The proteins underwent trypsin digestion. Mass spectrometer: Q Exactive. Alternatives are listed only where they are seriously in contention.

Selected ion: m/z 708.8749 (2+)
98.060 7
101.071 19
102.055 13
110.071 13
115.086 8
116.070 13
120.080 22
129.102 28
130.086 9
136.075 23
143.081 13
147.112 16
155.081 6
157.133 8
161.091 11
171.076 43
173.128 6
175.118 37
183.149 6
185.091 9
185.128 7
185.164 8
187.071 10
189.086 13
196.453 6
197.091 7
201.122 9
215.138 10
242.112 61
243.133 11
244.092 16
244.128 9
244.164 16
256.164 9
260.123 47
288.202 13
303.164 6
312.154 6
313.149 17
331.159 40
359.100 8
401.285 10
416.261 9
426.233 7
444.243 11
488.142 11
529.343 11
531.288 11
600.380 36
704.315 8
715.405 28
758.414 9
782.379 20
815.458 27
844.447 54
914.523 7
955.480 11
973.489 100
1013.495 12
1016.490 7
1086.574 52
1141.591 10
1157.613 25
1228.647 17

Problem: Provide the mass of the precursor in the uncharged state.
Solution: Neutral mass: 1415.735 Da; formula: (m/z − 1.00728) × 2.

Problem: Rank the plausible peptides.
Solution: STAALEEDAQILR (90%)

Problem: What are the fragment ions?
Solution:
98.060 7 n/a
101.071 19 imm Q
102.055 13 imm E
110.071 13 n/a
115.086 8 internal AA-28
116.070 13 n/a
120.080 22 n/a
129.102 28 n/a
130.086 9 n/a
136.075 23 n/a
143.081 13 internal AA
147.112 16 n/a
155.081 6 n/a
157.133 8 internal AL-28
161.091 11 a2
171.076 43 b2-18
173.128 6 n/a
175.118 37 y1
183.149 6 n/a
185.091 9 n/a
185.128 7 internal AL
185.164 8 n/a
187.071 10 internal DA
189.086 13 b2
196.453 6 n/a
197.091 7 n/a
201.122 9 n/a
215.138 10 internal LE-28
242.112 61 b3-18
243.133 11 internal LE
244.092 16 n/a
244.128 9 internal TAA
244.164 16 n/a
256.164 9 internal AAL
260.123 47 b3
288.202 13 y2
303.164 6 a4
312.154 6 n/a
313.149 17 b4-18
331.159 40 b4
359.100 8 n/a
401.285 10 y3
416.261 9 n/a
426.233 7 b5-18
444.243 11 b5
488.142 11 n/a
529.343 11 y4
531.288 11 n/a
600.380 36 y5
704.315 8 n/a
715.405 28 y6
758.414 9 n/a
782.379 20 n/a
815.458 27 n/a
844.447 54 y7
914.523 7 n/a
955.480 11 y8-18
973.489 100 y8
1013.495 12 n/a
1016.490 7 n/a
1086.574 52 y9
1141.591 10 n/a
1157.613 25 y10
1228.647 17 y11

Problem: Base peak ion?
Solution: At m/z 973.489: y8, corresponding to the last 8 residues (EEDAQILR), charge 1+.

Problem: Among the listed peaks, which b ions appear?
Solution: b2, b3, b4 and b5.